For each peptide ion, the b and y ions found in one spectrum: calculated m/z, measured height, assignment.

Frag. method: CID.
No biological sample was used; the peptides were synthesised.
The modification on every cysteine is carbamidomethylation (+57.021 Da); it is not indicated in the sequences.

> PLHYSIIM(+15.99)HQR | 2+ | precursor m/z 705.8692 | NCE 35
299.6528 / 1 <b5++>
303.1775 / 13 <y2>
348.2030 / 19 <b3>
350.6816 / 7 <y5++>
356.1949 / 3 <b6++>
407.2236 / 7 <y6++>
440.2365 / 16 <y3>
450.7396 / 4 <y7++>
486.2546 / 11 <b8++>
511.2664 / 16 <b4>
532.2713 / 6 <y8++>
587.2719 / 19 <y4>
598.2984 / 7 <b5>
600.8008 / 100 <y9++>
657.3428 / 9 <y10++>
700.3559 / 14 <y5>
711.3824 / 4 <b6>
813.4399 / 11 <y6>
824.4665 / 9 <b7>
900.4720 / 45 <y7>
971.5019 / 11 <b8>
1063.5353 / 44 <y8>
1108.5608 / 7 <b9>
1200.5942 / 3 <y9>
1236.6194 / 10 <b10>

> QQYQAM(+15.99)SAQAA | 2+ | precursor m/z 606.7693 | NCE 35
289.1506 / 38 <y3>
420.1878 / 15 <b3>
447.2198 / 77 <y5>
548.2463 / 46 <b4>
594.2552 / 31 <y6>
619.2834 / 23 <b5>
665.2923 / 31 <y7>
766.3188 / 100 <b6>
793.3509 / 23 <y8>
853.3509 / 23 <b7>
924.3880 / 77 <b8>
1052.4465 / 69 <b9>

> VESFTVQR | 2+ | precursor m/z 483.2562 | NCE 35
175.1190 / 3 <y1>
229.1183 / 43 <b2>
303.1775 / 7 <y2>
316.1503 / 6 <b3>
369.2007 / 2 <y6++>
402.2459 / 7 <y3>
433.7220 / 2 <y7++>
463.2187 / 3 <b4>
503.2936 / 16 <y4>
564.2664 / 2 <b5>
650.3621 / 10 <y5>
663.3348 / 3 <b6>
737.3940 / 100 <y6>
791.3934 / 2 <b7>
866.4366 / 3 <y7>

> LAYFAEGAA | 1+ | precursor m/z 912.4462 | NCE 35
418.1932 / 2 <y5>
495.2602 / 1 <b4>
565.2617 / 4 <y6>
566.2973 / 6 <b5>
695.3399 / 17 <b6>
728.3250 / 5 <y7>
752.3614 / 14 <b7>
823.3985 / 100 <b8>

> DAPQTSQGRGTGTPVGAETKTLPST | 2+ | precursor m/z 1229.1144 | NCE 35
646.3770 / 2 <y6>
747.4247 / 6 <y7>
876.4673 / 2 <y8>
906.4296 / 1 <b19++>
941.4435 / 7 <b9>
970.4771 / 3 <b20++>
973.0029 / 2 <y20++>
998.4650 / 5 <b10>
1004.5259 / 5 <y10>
1021.0009 / 22 <b21++>
1023.5267 / 3 <y21++>
1077.5430 / 49 <b22++>
1087.5560 / 1 <y22++>
1099.5127 / 6 <b11>
1103.5942 / 1 <y11>
1126.0693 / 2 <b23++>
1136.0824 / 26 <y23++>
1156.5342 / 4 <b12>
1169.5853 / 4 <b24++>
1171.6010 / 100 <y24++>
1200.6471 / 12 <y12>
1257.5818 / 21 <b13>
1358.7162 / 3 <y14>
1453.7030 / 16 <b15>
1510.7245 / 3 <b16>
1516.7853 / 2 <y16>
1581.7616 / 7 <b17>
1710.8042 / 14 <b18>
1729.9080 / 3 <y18>
1811.8518 / 3 <b19>
1939.9468 / 3 <b20>
1944.9985 / 1 <y20>